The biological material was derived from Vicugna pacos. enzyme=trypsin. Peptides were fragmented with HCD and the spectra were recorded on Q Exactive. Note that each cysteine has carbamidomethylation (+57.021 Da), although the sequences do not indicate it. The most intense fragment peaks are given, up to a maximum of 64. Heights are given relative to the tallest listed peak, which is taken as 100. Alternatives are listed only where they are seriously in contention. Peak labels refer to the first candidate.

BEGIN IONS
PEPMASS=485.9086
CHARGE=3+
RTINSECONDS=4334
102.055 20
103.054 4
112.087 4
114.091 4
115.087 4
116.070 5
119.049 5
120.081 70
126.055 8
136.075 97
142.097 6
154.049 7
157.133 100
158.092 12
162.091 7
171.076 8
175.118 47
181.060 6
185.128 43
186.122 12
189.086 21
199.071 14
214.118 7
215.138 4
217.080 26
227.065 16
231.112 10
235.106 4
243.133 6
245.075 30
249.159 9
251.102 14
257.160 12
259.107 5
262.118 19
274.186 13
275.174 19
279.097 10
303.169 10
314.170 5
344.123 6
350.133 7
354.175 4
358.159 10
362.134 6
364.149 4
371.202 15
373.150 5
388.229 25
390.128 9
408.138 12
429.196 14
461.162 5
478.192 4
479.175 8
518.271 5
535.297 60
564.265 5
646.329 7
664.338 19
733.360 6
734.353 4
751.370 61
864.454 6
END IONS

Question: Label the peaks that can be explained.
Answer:
imm. E: 102.055
imm. R-NH3: 112.087
imm. F: 120.081
imm. Y: 136.075
a2+: 157.133
y1-NH3+: 158.092
y1+: 175.118
b2+: 185.128
internal NV-CO: 186.122
internal SE-CO: 189.086
internal SE-H2O: 199.071
internal NV: 214.118
internal IE-CO: 215.138
internal SE: 217.080
internal ED-H2O: 227.065
internal IE: 243.133
internal ED: 245.075
internal DY-CO: 251.102
y2-NH3+: 257.160
internal FN: 262.118
y2+: 274.186
internal DY: 279.097
b3+: 314.170
internal IED: 358.159
internal SEF: 364.149
y3-NH3+: 371.202
y3+: 388.229
internal EDY-H2O: 390.128
internal EDY: 408.138
b4+: 429.196
internal SEFN: 478.192
y4-NH3+: 518.271
y4+: 535.297
y5-H2O+: 646.329
y5+: 664.338
y6-H2O+: 733.360
y6+: 751.370
y7+: 864.454

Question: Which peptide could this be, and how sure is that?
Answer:
1. AIEDYISEFNVR (99%)